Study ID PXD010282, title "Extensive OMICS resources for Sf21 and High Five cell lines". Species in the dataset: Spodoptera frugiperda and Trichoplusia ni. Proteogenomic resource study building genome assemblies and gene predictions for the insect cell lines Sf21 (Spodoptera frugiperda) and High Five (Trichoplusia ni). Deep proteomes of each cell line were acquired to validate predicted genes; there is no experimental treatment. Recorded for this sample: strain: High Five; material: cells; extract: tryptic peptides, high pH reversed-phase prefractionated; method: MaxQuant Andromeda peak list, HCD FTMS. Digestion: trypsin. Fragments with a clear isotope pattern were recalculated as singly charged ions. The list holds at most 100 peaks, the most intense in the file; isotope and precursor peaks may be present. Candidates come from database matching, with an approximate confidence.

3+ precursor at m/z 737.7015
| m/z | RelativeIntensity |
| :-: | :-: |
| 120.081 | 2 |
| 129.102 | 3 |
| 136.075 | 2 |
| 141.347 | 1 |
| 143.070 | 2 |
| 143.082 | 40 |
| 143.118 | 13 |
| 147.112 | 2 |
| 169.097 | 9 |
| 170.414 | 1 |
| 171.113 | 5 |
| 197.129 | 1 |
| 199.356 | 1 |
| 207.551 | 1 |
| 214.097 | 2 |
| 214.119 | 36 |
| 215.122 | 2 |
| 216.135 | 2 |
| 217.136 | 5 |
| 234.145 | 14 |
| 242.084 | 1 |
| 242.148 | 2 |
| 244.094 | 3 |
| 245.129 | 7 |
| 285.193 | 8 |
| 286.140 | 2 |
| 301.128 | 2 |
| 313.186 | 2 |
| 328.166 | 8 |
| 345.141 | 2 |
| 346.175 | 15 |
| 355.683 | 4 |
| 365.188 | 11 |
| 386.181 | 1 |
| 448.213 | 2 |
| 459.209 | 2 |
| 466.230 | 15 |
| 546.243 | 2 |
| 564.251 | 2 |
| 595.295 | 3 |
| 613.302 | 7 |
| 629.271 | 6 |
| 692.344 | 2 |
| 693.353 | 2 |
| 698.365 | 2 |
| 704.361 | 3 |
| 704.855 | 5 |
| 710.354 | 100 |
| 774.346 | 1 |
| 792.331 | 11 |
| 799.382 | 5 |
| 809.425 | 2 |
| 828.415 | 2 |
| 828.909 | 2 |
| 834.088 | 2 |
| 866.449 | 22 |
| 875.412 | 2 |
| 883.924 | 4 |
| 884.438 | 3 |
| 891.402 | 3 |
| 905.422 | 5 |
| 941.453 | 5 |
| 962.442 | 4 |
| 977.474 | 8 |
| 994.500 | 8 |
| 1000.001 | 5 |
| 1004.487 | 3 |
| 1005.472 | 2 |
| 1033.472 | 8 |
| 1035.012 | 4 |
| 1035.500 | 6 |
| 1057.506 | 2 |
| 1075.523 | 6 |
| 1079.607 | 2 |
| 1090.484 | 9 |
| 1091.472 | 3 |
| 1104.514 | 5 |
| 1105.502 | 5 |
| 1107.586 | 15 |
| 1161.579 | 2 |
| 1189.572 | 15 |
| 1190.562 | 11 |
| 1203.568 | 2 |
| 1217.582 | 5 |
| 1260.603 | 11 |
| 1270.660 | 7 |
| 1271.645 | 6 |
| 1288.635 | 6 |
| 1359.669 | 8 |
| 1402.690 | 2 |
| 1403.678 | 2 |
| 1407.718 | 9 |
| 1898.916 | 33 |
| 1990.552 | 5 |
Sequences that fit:
1) AAAVDQTFHYLQGVPFTMSK (confidence 99%)
Monoisotopic mass: 2210.0830 Da
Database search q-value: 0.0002
From protein: Uncharacterized protein LOC113502047 (LOC113502047, A0A7E5WEU7)
Annotated peaks: [(147.11, "y1"), (234.15, "y2"), (365.19, "y3"), (466.23, "y4"), (613.30, "y5"), (710.35, "y6"), (355.68, "y6(2+)"), (809.43, "y7"), (866.45, "y8"), (994.50, "y9"), (1107.59, "y10"), (1270.66, "y11"), (1407.72, "y12"), (704.36, "y12(2+)"), (828.42, "y14(2+)"), (1898.92, "y16"), (1035.01, "y18(2+)"), (143.08, "b2"), (214.12, "b3"), (313.19, "b4"), (941.45, "b9"), (1104.51, "b10"), (1217.58, "b11"), (1402.69, "b13"), (129.10, "y1-H2O"), (216.14, "y2-H2O"), (595.30, "y5-H2O"), (692.34, "y6-H2O"), (977.47, "y9-NH3"), (883.92, "y15-NH3(2+)"), (285.19, "a4"), (143.12, "AV-CO internal"), (171.11, "AV internal"), (197.13, "VP internal"), (217.14, "PF-CO internal"), (242.15, "LQ internal"), (244.09, "DQ internal"), (245.13, "PF internal"), (286.14, "AVD internal"), (301.13, "HY internal"), (328.17, "PFT-H2O internal"), (345.14, "DQT internal"), (346.18, "PFT internal"), (386.18, "TFH internal"), (564.25, "PFTMS internal"), (120.08, "imm. F"), (136.08, "imm. Y"), (215.12, "b3 isotope"), (828.91, "y14(2+) isotope")]